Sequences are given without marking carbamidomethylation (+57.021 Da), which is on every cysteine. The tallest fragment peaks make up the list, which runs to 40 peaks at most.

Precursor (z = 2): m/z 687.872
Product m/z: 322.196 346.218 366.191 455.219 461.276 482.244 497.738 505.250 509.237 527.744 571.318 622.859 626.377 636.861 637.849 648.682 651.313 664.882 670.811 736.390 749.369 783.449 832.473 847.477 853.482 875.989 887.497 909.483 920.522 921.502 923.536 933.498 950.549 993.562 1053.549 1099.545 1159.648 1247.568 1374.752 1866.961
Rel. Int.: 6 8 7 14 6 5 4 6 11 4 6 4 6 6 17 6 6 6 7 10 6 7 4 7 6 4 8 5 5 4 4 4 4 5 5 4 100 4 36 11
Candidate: TNPAAALK(+86.04)EAFR (prob. 35%)
Ion assignments: b5 (455.219); y4-NH3 (505.250); b6-NH3 (509.237); y10-H2O 2+ (571.318); y5 (736.390); y6-NH3 (832.473); b8 (853.482); y7 (920.522); b10 (1053.549); y10 (1159.648)

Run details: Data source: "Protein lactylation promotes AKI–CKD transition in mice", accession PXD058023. Sampled organism(s): Mus musculus. Recorded for this sample: material: kidney. The digestion used trypsin. The data come from timsTOF Pro. Fragment m/z values are singly charged equivalents where a charge could be assigned, and as recorded otherwise.